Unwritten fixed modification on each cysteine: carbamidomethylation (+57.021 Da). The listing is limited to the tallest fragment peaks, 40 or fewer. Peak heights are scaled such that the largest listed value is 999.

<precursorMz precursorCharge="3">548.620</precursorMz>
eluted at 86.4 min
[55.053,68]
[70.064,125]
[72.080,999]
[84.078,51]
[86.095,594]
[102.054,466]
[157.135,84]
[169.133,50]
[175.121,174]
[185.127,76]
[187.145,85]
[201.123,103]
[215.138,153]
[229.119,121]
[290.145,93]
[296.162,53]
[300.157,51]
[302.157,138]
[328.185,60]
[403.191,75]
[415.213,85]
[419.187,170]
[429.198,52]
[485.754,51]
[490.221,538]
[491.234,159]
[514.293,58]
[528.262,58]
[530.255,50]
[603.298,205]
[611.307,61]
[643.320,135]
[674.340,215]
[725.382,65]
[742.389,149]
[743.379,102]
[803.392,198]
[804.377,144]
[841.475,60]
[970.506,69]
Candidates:
1. LTAEVEVVEALAEDR (prob. 99%)
Mods: none | Elemental formula: C70H118N18O27 | Monoisotopic mass: 1642.8414 Da | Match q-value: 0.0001
Fragment assignments: y1 (175.12), y2 (290.15), y3 (419.19), y4 (490.22), y5 (603.30), y5++ (302.16), y6 (674.34), y7 (803.39), b2 (215.14), b4 (415.21), b5 (514.29), b6 (643.32), b7 (742.39), b8 (841.48), b9 (970.51), a2 (187.15), int(AL-CO) (157.14), int(AL) (185.13), int(EV-CO) (201.12), int(EV) (229.12), int(VEV) (328.19), int(AEVE) (429.20), Imm-V (72.08), Imm-L/I (86.10), Imm-E (102.05)

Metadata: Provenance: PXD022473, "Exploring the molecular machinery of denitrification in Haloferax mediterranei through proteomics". The sample was obtained from Haloferax mediterranei ATCC 33500. Sample details: strain: R-4 (ATCC 33500); material: membrane fraction (detergent micelles); genotype: wild type; treatment: anaerobic with 50 mM nitrate (denitrifying); time: 6 days anaerobic incubation; medium: 20% salt water with 0.5% yeast extract; extract: Triton X-100 solubilised membrane proteins; method: reversed-phase peptide LC, positive ESI QTOF, Auto MS/MS. Digestion: trypsin. Fragmentation | CID.